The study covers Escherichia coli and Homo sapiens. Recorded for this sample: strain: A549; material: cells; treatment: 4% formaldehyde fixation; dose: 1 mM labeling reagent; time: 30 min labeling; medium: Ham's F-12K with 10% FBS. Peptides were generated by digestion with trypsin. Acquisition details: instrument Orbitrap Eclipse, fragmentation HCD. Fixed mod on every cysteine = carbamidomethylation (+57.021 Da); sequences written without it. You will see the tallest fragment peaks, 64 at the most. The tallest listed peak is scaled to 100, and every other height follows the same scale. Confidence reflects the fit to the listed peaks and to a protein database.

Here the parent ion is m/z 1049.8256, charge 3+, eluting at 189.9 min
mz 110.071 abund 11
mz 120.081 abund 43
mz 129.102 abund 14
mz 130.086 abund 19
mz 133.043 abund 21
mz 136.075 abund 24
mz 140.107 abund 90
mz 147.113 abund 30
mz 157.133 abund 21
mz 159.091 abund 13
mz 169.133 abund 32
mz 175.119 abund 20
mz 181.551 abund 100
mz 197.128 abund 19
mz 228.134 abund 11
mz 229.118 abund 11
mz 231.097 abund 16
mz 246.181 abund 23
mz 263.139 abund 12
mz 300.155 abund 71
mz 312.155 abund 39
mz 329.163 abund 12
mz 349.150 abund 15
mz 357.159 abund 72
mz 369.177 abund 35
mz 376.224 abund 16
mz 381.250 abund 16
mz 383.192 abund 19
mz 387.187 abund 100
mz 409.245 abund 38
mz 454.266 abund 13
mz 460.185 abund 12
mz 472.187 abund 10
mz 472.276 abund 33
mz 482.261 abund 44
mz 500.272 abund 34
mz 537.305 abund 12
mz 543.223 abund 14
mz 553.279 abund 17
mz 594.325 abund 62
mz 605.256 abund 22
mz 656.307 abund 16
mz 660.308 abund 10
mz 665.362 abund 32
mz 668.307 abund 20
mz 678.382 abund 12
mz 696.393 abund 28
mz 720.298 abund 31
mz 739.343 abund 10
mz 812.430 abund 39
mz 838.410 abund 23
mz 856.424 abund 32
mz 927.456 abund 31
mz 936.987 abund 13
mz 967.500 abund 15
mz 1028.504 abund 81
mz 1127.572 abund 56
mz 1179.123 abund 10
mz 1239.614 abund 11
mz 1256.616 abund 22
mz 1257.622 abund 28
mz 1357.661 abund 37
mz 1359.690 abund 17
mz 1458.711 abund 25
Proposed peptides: {"K[Propionyl]DSLPVCPVDASGCFTTEVTDFAGQYVK": "strong, 85%", "[Propionyl]-KDSLPVCPVDASGCFTTEVTDFAGQYVK": "very weak, 5%"}
Molecular formula: C138H211N33O47S2
Intensity explained: 74%
Bond coverage: 18 of 27
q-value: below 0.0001
Species: Homo sapiens
Matched peaks under the best match: 387.187 -> b_3; 1028.504 -> y_9; 357.159 -> int(PVC); 300.155 -> b_2; 594.325 -> y_5; 1127.572 -> y_10; 482.261 -> b_4-H2O; 120.081 -> imm F; 812.430 -> y_7; 312.155 -> int(PVD); 409.245 -> y_3; 1357.661 -> y_12; 369.177 -> b_3-H2O; 500.272 -> b_4; 472.276 -> a_4; 169.133 -> int(PV-CO); 856.424 -> b_7; 665.362 -> y_6; 927.456 -> y_8; 147.113 -> y_1; 1257.622 -> y_11 M+1; 696.393 -> b_6; 1458.711 -> y_13; 136.075 -> imm Y; 838.410 -> b_7-H2O; 246.181 -> y_2; 1256.616 -> y_11; 157.133 -> a_1; 133.043 -> imm C(cam); 668.307 -> int(PVCPVD); 130.086 -> y_1-NH3; 383.192 -> int(PVDA); 197.128 -> int(PV); 553.279 -> int(PVCPV); 231.097 -> int(TE); 349.150 -> int(GQY); 129.102 -> y_1-H2O; 678.382 -> b_6-H2O; 537.305 -> y_4; 263.139 -> int(YV); 229.118 -> int(EV); 472.187 -> int(CPVD)